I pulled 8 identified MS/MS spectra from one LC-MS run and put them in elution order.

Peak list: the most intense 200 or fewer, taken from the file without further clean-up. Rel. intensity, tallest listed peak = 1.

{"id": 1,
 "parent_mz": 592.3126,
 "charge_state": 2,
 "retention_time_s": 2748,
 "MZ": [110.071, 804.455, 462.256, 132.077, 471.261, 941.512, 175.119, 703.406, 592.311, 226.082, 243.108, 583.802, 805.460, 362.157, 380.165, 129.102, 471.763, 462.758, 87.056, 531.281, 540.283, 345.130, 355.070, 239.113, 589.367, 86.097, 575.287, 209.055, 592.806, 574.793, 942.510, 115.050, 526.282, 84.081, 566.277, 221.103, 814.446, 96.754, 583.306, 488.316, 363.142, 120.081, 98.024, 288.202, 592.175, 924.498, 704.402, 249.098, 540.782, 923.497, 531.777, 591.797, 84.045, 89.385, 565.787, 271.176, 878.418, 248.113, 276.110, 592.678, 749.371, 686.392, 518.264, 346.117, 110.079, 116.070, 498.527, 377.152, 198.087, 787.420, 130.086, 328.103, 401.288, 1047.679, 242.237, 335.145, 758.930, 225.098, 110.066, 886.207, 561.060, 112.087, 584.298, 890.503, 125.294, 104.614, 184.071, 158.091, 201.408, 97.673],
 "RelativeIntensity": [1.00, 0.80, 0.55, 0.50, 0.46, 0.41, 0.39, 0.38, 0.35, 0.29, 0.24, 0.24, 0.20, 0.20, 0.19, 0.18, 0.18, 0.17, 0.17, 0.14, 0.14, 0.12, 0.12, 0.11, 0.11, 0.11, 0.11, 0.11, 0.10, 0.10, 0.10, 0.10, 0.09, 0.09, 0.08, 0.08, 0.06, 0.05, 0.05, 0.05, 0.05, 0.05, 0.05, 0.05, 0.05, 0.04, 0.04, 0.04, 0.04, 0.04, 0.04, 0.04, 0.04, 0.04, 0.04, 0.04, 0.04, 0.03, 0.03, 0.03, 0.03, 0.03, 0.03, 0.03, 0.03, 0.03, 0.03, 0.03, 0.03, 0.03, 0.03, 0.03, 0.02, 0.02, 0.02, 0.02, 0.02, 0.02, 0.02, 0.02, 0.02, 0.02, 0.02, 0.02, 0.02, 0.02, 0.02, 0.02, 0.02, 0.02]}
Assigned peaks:
* 175.12 = y1 +R
* 288.20 = y2 +I
* 401.29 = y3 +L
* 488.32 = y4 +S
* 589.37 = y5 +T
* 703.41 = y6 +N
* 804.46 = y7 +T
* 941.51 = y8 +H
* 471.26 = y8^2+
* 243.11 = b2 +NQ
* 380.17 = b3 +H
* 158.09 = y1-NH3
* 271.18 = y2-NH3
* 787.42 = y7-NH3
* 923.50 = y8-H2O
* 462.26 = y8-H2O^2+
* 526.28 = y9-H2O^2+
* 225.10 = b2-H2O
* 226.08 = b2-NH3
* 362.16 = b3-H2O
* 363.14 = b3-NH3
* 878.42 = b8-H2O
* 87.06 = a1
* 583.31 = p-H2O^2+
* 583.80 = p-NH3^2+
* 592.31 = p^2+
* 221.10 = int(HT-H2O)
* 239.11 = int(HT)
* 84.05 = imm Q-NH3
* 86.10 = imm L/I
* 110.07 = imm H
* 112.09 = imm R-NH3
* 462.76 = y8-H2O^2+ isotope
* 471.76 = y8^2+ isotope
* 805.46 = y7 isotope
* 924.50 = y8-H2O isotope
* 942.51 = y8 isotope
Suggested sequence: NQHTNTSLIR [almost certain]
Formula: C48H82N18O17
Matched intensity: 70%
From protein: Large ribosomal subunit protein eL33 (TRIADDRAFT_35944, B3RTX8)

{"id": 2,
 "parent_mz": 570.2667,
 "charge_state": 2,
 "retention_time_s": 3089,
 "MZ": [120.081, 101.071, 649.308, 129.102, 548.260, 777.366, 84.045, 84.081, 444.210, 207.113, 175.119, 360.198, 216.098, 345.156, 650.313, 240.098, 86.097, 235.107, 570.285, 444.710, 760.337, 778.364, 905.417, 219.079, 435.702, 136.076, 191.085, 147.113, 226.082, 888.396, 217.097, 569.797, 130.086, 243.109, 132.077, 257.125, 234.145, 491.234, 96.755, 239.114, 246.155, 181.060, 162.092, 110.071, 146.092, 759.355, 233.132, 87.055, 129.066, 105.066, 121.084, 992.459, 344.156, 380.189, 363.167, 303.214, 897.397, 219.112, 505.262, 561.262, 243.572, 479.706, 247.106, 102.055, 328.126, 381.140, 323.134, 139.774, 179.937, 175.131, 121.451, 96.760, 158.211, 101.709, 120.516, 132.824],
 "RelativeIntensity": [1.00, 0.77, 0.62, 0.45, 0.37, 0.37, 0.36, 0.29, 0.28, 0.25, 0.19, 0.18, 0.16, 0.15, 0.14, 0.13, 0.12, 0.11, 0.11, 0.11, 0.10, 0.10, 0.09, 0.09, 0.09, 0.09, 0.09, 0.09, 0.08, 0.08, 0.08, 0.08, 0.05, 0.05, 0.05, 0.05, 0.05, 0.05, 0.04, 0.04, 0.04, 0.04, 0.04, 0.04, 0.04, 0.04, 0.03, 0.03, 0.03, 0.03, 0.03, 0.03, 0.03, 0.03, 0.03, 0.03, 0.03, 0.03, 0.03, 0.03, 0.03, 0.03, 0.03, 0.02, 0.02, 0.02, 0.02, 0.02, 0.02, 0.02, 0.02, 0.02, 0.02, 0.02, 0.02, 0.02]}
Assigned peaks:
* 175.12 = y1 +R
* 246.16 = y2 +A
* 360.20 = y3 +N
* 548.26 = y5 +GM
* 649.31 = y6 +T
* 777.37 = y7 +Q
* 905.42 = y8 +Q
* 992.46 = y9 +S
* 235.11 = b2 +FS
* 363.17 = b3 +Q
* 759.36 = y7-H2O
* 760.34 = y7-NH3
* 888.40 = y8-NH3
* 444.21 = y8-H2O^2+
* 217.10 = b2-H2O
* 345.16 = b3-H2O
* 207.11 = a2
* 561.26 = p-H2O^2+
* 216.10 = int(SQ)
* 257.13 = int(QQ)
* 344.16 = int(SQQ)
* 84.05 = imm Q-NH3
* 87.06 = imm N
* 101.07 = imm Q
* 120.08 = imm F
* 121.08 = imm F isotope
* 444.71 = y8-H2O^2+ isotope
* 650.31 = y6 isotope
* 778.36 = y7 isotope
Suggested sequence: FSQQTGMNAR [almost certain]
Formula: C46H74N16O16S
Matched intensity: 68%
From protein: Caspase 3 (TRIADDRAFT_27764, B3S1J3)

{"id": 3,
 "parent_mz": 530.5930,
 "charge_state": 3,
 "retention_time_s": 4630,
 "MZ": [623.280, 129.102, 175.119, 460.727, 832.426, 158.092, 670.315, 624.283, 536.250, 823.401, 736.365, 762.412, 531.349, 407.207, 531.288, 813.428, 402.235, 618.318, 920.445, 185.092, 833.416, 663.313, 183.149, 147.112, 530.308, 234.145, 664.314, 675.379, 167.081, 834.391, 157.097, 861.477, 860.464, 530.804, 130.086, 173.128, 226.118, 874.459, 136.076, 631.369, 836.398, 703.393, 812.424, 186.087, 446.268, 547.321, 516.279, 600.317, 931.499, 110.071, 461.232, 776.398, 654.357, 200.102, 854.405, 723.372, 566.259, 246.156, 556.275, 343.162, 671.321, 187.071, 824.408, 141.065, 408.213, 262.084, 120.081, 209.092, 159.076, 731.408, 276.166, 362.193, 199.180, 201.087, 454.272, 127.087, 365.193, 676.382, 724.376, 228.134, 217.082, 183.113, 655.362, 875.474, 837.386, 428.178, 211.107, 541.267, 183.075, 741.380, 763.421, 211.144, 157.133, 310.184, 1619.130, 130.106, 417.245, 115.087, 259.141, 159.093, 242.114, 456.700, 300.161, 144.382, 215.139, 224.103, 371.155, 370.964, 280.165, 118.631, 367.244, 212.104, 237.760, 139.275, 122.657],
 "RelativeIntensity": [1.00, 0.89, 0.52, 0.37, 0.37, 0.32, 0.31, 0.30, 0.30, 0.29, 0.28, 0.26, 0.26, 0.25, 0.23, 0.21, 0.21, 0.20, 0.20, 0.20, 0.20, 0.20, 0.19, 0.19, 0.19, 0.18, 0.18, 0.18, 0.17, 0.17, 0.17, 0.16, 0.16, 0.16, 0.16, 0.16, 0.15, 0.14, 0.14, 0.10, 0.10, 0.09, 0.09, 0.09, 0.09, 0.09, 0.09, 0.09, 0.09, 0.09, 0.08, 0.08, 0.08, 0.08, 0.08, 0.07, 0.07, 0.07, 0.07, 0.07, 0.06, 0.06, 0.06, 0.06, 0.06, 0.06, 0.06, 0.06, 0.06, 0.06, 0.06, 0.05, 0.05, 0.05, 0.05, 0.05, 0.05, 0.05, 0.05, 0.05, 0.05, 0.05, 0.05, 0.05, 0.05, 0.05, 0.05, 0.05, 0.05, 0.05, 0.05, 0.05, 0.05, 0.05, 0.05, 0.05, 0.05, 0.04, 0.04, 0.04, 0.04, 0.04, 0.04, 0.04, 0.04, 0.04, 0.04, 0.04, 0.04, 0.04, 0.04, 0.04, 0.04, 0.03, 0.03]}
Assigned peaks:
* 175.12 = y1 +R
* 276.17 = y2 +T
* 407.21 = y3 +M
* 536.25 = y4 +E
* 623.28 = y5 +S
* 736.37 = y6 +I
* 823.40 = y7 +S
* 920.45 = y8 +P
* 460.73 = y8^2+
* 541.27 = b6
* 670.32 = b7 +E
* 854.41 = b9 +PS
* 158.09 = y1-NH3
* 259.14 = y2-NH3
* 226.12 = b2-NH3
* 224.10 = int(GPS-H2O)
* 242.11 = int(GPS)
* 371.16 = int(PSGE)
* 408.21 = y3 isotope
* 461.23 = y8^2+ isotope
* 624.28 = y5 isotope
* 671.32 = b7 isotope
* 824.41 = y7 isotope
Suggested sequence: NKGPSGEPSISEMTR [almost certain]
Formula: C64H108N20O25S
Matched intensity: 34%
From protein: Alkaline phosphatase (TRIADDRAFT_22012, B3RR73)
Likely interfering peptide: RPISAESAIM(ox)NPASK (3+), giving y1 147.11, y2 234.15, b3 367.24, y4 402.24, y5 516.28, b6 654.36, y6 663.31, y7 776.40, b8 812.42

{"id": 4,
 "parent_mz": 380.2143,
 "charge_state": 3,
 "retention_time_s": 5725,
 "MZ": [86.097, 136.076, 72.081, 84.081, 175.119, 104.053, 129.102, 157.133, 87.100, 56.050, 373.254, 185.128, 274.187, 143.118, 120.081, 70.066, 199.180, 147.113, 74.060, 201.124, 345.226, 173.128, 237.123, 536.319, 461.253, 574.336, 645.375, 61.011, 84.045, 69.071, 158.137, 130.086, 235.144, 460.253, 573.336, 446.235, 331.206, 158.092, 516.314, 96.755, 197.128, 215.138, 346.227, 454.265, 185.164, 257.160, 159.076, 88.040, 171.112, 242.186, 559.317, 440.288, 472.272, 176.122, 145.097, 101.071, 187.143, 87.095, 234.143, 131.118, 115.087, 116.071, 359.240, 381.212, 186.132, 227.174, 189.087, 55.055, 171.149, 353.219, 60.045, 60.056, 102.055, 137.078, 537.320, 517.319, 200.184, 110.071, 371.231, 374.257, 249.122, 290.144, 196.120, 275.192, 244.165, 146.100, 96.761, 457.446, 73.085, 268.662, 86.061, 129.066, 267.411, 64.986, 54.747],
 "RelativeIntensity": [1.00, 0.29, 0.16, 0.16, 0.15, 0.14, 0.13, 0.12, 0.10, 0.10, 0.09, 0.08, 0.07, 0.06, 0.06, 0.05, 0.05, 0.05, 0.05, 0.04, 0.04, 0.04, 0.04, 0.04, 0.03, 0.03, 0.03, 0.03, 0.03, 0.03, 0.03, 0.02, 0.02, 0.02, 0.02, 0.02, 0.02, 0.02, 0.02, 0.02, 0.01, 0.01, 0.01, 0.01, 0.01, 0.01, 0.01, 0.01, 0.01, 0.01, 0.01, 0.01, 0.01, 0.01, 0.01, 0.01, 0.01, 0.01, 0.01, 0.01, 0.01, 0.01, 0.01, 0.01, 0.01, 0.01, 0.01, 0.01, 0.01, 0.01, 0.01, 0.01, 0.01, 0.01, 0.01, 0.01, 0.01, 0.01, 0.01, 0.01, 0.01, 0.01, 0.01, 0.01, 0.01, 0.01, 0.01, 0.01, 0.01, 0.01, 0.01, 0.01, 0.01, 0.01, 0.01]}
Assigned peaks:
* 175.12 = y1 +R
* 274.19 = y2 +V
* 373.25 = y3 +V
* 536.32 = y4 +Y
* 268.66 = y4^2+
* 242.19 = b2 +KL
* 371.23 = b3 +E
* 472.27 = b4 +T
* 158.09 = y1-NH3
* 257.16 = y2-NH3
* 353.22 = b3-H2O
* 454.27 = b4-H2O
* 72.08 = imm V
* 74.06 = imm T
* 84.05 = imm E-H2O
* 84.08 = imm K-NH3
* 86.10 = imm L/I
* 102.06 = imm E
* 104.05 = imm M
* 136.08 = imm Y
* 73.09 = imm V isotope
* 87.10 = imm L/I isotope
* 137.08 = imm Y isotope
* 176.12 = y1 isotope
* 275.19 = y2 isotope
* 374.26 = y3 isotope
* 537.32 = y4 isotope
Suggested sequence: KLETMYVVR [almost certain]
Formula: C51H87N13O14S
Matched intensity: 60%
From protein: MAGUK p55 subfamily member 2 (TRIADDRAFT_63748, B3RRY4)

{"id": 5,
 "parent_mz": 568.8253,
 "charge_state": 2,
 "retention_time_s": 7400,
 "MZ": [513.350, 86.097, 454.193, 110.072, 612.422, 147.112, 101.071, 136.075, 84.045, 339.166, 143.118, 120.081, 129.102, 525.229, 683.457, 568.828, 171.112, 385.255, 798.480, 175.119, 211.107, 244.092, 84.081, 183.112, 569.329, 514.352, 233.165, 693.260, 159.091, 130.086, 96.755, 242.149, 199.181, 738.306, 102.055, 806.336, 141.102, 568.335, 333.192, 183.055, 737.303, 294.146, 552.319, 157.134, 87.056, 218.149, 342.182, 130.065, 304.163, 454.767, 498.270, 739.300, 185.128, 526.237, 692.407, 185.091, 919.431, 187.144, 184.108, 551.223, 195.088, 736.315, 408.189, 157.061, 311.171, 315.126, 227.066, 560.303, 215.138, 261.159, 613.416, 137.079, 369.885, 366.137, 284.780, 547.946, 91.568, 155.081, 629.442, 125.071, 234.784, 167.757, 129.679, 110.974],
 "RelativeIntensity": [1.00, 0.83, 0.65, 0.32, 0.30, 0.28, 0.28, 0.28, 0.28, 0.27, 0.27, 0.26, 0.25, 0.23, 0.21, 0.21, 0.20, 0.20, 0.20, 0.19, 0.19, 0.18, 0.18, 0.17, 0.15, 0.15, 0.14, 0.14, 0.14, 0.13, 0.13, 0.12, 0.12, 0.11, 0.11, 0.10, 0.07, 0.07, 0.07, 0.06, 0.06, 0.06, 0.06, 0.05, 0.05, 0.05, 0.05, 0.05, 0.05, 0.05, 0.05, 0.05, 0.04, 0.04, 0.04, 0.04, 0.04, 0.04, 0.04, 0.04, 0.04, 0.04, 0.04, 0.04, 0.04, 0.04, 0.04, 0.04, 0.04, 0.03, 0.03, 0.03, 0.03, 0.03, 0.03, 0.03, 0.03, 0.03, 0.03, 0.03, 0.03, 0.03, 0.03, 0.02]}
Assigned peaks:
* 147.11 = y1 +K
* 513.35 = y4 +PLR
* 612.42 = y5 +V
* 683.46 = y6 +A
* 798.48 = y7 +D
* 211.11 = b2 +(pyro)-QV
* 339.17 = b3 +Q
* 454.19 = b4 +D
* 525.23 = b5 +A
* 129.10 = y1-H2O
* 130.09 = y1-NH3
* 454.77 = y8-H2O^2+
* 84.05 = a1
* 183.11 = a2
* 311.17 = a3
* 568.83 = p^2+
* 143.12 = int(AV-CO)
* 171.11 = int(AV)
* 244.09 = int(QD)
* 84.08 = imm K-NH3
* 86.10 = imm L/I
* 101.07 = imm Q
* 514.35 = y4 isotope
* 526.24 = b5 isotope
* 569.33 = p^2+ isotope
Suggested sequence: (pyro)-QVQDAVPLRK [almost certain]
Formula: C50H85N15O15
Matched intensity: 61%
From protein: Sorting nexin (TRIADDRAFT_52067, B3RLN7)

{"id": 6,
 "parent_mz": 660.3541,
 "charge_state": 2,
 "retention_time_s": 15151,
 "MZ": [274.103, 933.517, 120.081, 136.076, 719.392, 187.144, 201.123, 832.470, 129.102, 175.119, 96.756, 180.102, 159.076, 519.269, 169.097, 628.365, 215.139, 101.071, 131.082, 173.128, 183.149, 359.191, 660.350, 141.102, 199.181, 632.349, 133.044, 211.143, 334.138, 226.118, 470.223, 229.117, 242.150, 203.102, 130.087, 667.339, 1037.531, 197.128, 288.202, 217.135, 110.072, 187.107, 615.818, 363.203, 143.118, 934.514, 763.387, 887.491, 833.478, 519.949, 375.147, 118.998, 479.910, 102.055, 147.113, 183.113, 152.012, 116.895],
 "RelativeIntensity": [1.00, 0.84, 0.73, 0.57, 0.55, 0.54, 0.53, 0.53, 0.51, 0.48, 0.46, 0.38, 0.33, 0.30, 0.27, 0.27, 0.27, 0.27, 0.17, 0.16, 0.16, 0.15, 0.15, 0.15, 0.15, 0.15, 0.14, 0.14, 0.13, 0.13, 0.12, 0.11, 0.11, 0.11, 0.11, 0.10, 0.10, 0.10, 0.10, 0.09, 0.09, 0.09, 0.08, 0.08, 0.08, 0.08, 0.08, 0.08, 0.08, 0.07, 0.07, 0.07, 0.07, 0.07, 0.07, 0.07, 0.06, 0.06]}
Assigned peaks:
* 175.12 = y1 +R
* 288.20 = y2 +L
* 519.27 = y4 +AC(cam)
* 632.35 = y5 +I
* 719.39 = y6 +S
* 832.47 = y7 +L
* 933.52 = y8 +T
* 159.08 = b2 +SA
* 274.10 = b3 +D
* 470.22 = b5-H2O
* 131.08 = a2
* 660.35 = p^2+
* 133.04 = imm C(cam)
* 833.48 = y7 isotope
* 934.51 = y8 isotope
Suggested sequence: SADITLSIAC(cam)LR [almost certain]
Formula: C55H98N16O19S
Matched intensity: 39%
From protein: Aldehyde dehydrogenase domain-containing protein (TRIADDRAFT_37388, B3RSM8)

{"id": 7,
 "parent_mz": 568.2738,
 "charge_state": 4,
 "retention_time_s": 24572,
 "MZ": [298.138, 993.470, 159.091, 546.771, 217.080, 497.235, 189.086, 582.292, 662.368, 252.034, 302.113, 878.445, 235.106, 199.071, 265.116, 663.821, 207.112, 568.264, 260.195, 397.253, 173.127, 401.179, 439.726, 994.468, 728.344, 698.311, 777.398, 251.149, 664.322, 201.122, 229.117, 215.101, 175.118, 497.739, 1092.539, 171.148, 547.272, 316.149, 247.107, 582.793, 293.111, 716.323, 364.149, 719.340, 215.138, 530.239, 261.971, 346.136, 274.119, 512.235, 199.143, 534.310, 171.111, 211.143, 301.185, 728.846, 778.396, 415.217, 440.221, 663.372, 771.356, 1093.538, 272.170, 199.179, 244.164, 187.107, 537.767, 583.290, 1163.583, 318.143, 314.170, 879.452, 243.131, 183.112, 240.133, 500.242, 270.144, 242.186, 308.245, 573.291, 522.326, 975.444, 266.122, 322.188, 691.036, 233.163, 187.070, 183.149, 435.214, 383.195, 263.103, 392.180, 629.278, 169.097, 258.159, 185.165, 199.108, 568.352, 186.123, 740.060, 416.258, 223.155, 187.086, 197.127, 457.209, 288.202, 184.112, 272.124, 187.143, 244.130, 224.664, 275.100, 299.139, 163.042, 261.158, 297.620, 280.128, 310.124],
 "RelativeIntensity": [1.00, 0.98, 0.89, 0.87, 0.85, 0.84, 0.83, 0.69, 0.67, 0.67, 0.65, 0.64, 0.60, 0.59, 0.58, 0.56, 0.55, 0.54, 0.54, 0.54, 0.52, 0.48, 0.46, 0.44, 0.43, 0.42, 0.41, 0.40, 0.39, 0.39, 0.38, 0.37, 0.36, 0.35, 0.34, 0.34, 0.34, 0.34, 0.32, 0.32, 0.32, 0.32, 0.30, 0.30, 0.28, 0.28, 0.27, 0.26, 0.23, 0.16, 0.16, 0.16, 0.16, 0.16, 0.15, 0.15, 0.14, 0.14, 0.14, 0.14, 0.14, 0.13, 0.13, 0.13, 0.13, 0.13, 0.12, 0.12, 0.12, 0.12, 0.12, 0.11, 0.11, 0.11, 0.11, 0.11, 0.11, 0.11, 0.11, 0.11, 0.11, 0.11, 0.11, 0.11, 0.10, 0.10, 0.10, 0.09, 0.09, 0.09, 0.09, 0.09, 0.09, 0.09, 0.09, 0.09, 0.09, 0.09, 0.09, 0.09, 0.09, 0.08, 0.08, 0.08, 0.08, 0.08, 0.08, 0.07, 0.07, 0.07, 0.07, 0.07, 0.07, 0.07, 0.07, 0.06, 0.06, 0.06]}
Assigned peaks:
* 260.20 = y2 +LK
* 397.25 = y3 +H
* 534.31 = y4 +H
* 662.37 = y6 +GA
* 777.40 = y7 +D
* 878.45 = y8 +T
* 439.73 = y8^2+
* 993.47 = y9 +D
* 497.24 = y9^2+
* 1092.54 = y10 +V
* 546.77 = y10^2+
* 1163.58 = y11 +A
* 582.29 = y11^2+
* 663.82 = y12^2+ +Y
* 728.34 = y13^2+ +E
* 217.08 = b2 +DT
* 316.15 = b3 +V
* 415.22 = b4 +V
* 530.24 = b5 +D
* 716.32 = b6 +W
* 242.19 = y2-H2O
* 537.77 = y10-H2O^2+
* 573.29 = y11-H2O^2+
* 719.34 = y13-H2O^2+
* 199.07 = b2-H2O
* 298.14 = b3-H2O
* 512.24 = b5-H2O
* 698.31 = b6-H2O
* 189.09 = a2
* 171.11 = int(AV)
* 171.15 = int(VV-CO)
* 173.13 = int(TV-CO)
* 183.11 = int(TV-H2O)
* 187.11 = int(VD-CO)
* 199.14 = int(VV)
* 201.12 = int(TV)
* 207.11 = int(YA-CO)
* 215.10 = int(VD)
* 223.16 = int(HL-CO)
* 229.12 = int(VE)
* 235.11 = int(YA)
* 251.15 = int(HL)
* 265.12 = int(EY-CO)
* 266.12 = int(GAH)
* 274.12 = int(DW-CO)
* 275.10 = int(EY-H2O)
* 293.11 = int(EY)
* 302.11 = int(DW)
* 314.17 = int(VVD)
* 346.14 = int(EYA-H2O)
* 364.15 = int(EYA)
* 392.18 = int(VEY)
* 401.18 = int(VDW)
* 159.09 = imm W
* 299.14 = b3-H2O isotope
* 497.74 = y9^2+ isotope
* 547.27 = y10^2+ isotope
* 582.79 = y11^2+ isotope
* 583.29 = y11^2+ 2nd isotope
* 663.37 = y6 isotope
* 664.32 = y12^2+ isotope
* 728.85 = y13^2+ isotope
* 778.40 = y7 isotope
* 879.45 = y8 isotope
* 994.47 = y9 isotope
* 1093.54 = y10 isotope
Suggested sequence: DTVVDWVEYAVDTDGAHHLK [almost certain]
Formula: C101H148N26O34
Matched intensity: 78%
From protein: UDP-glucuronosyltransferase (TRIADDRAFT_22929, B3RST8)

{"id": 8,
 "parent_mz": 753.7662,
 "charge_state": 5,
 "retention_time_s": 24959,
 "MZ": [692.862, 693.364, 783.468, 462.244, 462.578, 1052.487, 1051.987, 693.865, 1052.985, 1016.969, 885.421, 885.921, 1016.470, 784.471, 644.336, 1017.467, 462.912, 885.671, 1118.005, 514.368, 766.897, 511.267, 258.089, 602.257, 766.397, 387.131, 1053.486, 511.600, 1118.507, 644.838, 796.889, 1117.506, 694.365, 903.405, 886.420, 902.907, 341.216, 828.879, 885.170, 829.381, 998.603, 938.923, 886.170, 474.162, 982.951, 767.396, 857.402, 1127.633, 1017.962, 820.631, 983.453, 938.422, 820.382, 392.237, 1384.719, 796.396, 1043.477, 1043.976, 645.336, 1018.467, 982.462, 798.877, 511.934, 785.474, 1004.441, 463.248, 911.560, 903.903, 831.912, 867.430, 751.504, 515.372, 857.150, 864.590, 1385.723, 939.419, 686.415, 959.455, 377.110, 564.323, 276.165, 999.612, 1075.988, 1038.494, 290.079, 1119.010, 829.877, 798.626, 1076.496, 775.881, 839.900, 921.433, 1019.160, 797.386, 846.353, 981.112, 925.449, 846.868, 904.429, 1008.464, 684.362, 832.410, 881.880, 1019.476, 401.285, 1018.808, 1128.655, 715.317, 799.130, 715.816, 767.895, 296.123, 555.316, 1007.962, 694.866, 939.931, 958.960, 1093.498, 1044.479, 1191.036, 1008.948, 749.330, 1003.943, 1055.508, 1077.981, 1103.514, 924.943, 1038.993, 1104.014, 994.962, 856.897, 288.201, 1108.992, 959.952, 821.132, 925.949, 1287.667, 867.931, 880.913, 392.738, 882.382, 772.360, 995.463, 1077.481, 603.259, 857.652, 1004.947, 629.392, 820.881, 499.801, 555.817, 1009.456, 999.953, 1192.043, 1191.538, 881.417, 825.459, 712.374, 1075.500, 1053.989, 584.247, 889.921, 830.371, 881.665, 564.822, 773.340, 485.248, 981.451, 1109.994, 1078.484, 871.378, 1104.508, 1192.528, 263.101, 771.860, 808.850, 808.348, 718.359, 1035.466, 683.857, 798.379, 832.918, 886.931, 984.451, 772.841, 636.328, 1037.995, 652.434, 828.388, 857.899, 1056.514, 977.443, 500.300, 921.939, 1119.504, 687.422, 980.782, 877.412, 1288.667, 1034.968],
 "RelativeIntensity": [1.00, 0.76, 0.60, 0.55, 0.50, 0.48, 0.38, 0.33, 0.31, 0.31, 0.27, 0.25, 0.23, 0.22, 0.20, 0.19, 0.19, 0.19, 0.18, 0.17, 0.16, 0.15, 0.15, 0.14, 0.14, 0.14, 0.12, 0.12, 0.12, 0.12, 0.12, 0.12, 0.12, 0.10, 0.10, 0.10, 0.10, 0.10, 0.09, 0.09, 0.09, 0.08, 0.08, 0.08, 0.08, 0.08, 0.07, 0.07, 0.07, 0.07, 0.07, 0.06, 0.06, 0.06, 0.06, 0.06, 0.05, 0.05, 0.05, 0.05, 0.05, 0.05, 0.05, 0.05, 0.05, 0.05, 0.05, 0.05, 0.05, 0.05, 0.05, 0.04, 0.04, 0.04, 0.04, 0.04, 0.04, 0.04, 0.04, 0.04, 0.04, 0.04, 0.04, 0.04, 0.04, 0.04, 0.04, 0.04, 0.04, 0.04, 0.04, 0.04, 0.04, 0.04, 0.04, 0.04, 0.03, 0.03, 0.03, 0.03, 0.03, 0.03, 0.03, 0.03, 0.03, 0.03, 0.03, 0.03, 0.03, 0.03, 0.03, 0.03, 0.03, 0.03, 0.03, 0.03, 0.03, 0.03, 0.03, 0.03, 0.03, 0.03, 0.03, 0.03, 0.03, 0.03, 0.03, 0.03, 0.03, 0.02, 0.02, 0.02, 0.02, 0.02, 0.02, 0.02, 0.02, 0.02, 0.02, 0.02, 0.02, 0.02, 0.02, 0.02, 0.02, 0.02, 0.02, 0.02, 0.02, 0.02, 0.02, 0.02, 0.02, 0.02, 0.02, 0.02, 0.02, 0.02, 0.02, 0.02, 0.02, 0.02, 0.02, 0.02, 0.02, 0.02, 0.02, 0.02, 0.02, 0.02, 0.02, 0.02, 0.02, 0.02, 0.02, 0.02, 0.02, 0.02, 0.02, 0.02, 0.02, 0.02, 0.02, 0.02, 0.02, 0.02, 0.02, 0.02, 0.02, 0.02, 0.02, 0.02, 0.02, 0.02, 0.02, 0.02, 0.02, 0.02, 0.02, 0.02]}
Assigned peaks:
* 288.20 = y2 +IR
* 401.29 = y3 +I
* 514.37 = y4 +I
* 629.39 = y5 +D
* 686.42 = y6 +G
* 783.47 = y7 +P
* 392.24 = y7^2+
* 911.56 = y8 +K
* 998.60 = y9 +S
* 499.80 = y9^2+
* 1127.63 = y10 +E
* 564.32 = y10^2+
* 1287.67 = y11 +C(cam)
* 644.34 = y11^2+
* 1384.72 = y12 +P
* 692.86 = y12^2+
* 462.24 = y12^3+
* 766.40 = y13^2+ +F
* 511.27 = y13^3+
* 831.91 = y14^2+ +M
* 867.43 = y15^2+ +A
* 924.94 = y16^2+ +D
* 980.78 = y25^3+
* 341.22 = b3 +NIL
* 712.37 = b6 +FSH
* 825.46 = b7 +L
* 1055.51 = b9 +DD
* 828.88 = b14^2+
* 885.42 = b15^2+ +I
* 958.96 = b16^2+ +F
* 1016.47 = b17^2+ +D
* 1051.99 = b18^2+ +A
* 1117.51 = b19^2+ +M
* 1191.04 = b20^2+ +F
* 555.32 = y10-H2O^2+
* 683.86 = y12-H2O^2+
* 1007.96 = b17-NH3^2+
* 1043.48 = b18-NH3^2+
* 1108.99 = b19-NH3^2+
* 258.09 = int(PC(cam))
* 263.10 = int(FD)
* 290.08 = int(C(cam)E)
* 377.11 = int(C(cam)ES)
* 387.13 = int(PC(cam)E)
* 474.16 = int(PC(cam)ES)
* 485.25 = int(LFSH)
* 602.26 = int(PC(cam)ESK)
* 392.74 = y7^2+ isotope
* 462.58 = y12^3+ isotope
* 462.91 = y12^3+ 2nd isotope
* 463.25 = y12^3+ 3rd isotope
* 500.30 = y9^2+ isotope
* 511.60 = y13^3+ isotope
* 511.93 = y13^3+ 2nd isotope
* 515.37 = y4 isotope
* 555.82 = y10-H2O^2+ isotope
* 564.82 = y10^2+ isotope
* 603.26 = int(PC(cam)ESK) isotope
* 644.84 = y11^2+ isotope
* 645.34 = y11^2+ 2nd isotope
* 687.42 = y6 isotope
* 693.36 = y12^2+ isotope
* 693.87 = y12^2+ 2nd isotope
* 694.37 = y12^2+ 3rd isotope
* 766.90 = y13^2+ isotope
* 767.40 = y13^2+ 2nd isotope
* 767.90 = y13^2+ 3rd isotope
* 784.47 = y7 isotope
* 785.47 = y7 2nd isotope
* 829.38 = b14^2+ isotope
* 829.88 = b14^2+ 2nd isotope
* 830.37 = b14^2+ 3rd isotope
* 832.41 = y14^2+ isotope
* 832.92 = y14^2+ 2nd isotope
* 867.93 = y15^2+ isotope
* 885.92 = b15^2+ isotope
* 886.42 = b15^2+ 2nd isotope
* 925.45 = y16^2+ isotope
* 925.95 = y16^2+ 2nd isotope
* 959.46 = b16^2+ isotope
* 959.95 = b16^2+ 2nd isotope
* 981.11 = y25^3+ isotope
* 981.45 = y25^3+ 2nd isotope
* 999.61 = y9 isotope
* 1008.46 = b17-NH3^2+ isotope
* 1016.97 = b17^2+ isotope
* 1017.47 = b17^2+ 2nd isotope
* 1017.96 = b17^2+ 3rd isotope
* 1043.98 = b18-NH3^2+ isotope
* 1044.48 = b18-NH3^2+ 2nd isotope
* 1052.49 = b18^2+ isotope
* 1052.99 = b18^2+ 2nd isotope
* 1053.49 = b18^2+ 3rd isotope
* 1056.51 = b9 isotope
* 1118.01 = b19^2+ isotope
* 1118.51 = b19^2+ 2nd isotope
* 1119.01 = b19^2+ 3rd isotope
* 1191.54 = b20^2+ isotope
* 1192.04 = b20^2+ 2nd isotope
* 1288.67 = y11 isotope
* 1385.72 = y12 isotope
Suggested sequence: NILFSHLDDNERSDIFDAMFPC(cam)ESKPGDIIIR [almost certain]
Formula: C165H254N44O53S2
Matched intensity: 76%
From protein: cAMP-dependent protein kinase regulatory subunit (TRIADDRAFT_37279, B3RMG4)

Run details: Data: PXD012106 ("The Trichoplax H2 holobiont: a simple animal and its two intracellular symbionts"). Material from Trichoplax sp. H2 was analysed. Recorded for this sample: material: whole animals. Proteolysis was carried out with trypsin. Mass spectrometer Q Exactive, fragmentation HCD.